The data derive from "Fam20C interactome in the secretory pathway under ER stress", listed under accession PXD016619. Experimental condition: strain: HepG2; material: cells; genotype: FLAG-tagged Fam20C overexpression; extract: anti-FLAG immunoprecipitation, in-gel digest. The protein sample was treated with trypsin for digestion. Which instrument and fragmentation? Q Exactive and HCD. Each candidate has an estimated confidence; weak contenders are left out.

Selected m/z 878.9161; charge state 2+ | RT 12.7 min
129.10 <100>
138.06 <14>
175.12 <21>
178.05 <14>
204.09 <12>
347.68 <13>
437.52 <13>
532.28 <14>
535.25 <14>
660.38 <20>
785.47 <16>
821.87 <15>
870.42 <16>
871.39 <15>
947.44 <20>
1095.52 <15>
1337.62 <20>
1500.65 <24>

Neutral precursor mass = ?
Neutral mass: 1755.818 Da; formula: (m/z − 1.00728) × 2.

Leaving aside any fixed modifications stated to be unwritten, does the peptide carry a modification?
No, none to report.

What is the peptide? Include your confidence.
KQYDQFGDDKSQAAR, probability 0.99

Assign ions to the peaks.
175.12 [y1]; 532.28 [y5]; 535.25 [b4]; 660.38 [y6]; 870.42 [parent-NH3 2+]; 947.44 [y9]; 1337.62 [y12]; 1500.65 [y13]

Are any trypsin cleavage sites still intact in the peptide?
Cleavage was missed after K1 and K10, for a total of 2.